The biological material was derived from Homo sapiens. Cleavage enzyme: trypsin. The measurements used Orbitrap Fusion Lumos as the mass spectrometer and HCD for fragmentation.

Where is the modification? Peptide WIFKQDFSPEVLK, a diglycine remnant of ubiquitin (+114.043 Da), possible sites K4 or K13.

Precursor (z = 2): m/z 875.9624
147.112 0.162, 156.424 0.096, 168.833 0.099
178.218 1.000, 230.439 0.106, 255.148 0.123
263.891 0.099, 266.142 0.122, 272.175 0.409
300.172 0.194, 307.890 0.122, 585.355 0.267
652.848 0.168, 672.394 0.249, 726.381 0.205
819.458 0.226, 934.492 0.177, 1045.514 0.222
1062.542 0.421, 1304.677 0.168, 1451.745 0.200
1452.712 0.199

The modification resides on K4; written in full, WIFK(+114.04)QDFSPEVLK. y(5) at 585.355, y(6) at 672.394 and y(9) at 1062.542: consistent with K4, not with K13.

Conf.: 99%
Annotation: [(147.11, "y(1)"), (272.18, "a(2)"), (300.17, "b(2)"), (585.36, "y(5)"), (652.85, "y(10)++"), (672.39, "y(6)"), (726.38, "y(11)++"), (819.46, "y(7)"), (934.49, "y(8)"), (1045.51, "y(9)-NH3"), (1062.54, "y(9)"), (1304.68, "y(10)"), (1451.75, "y(11)")]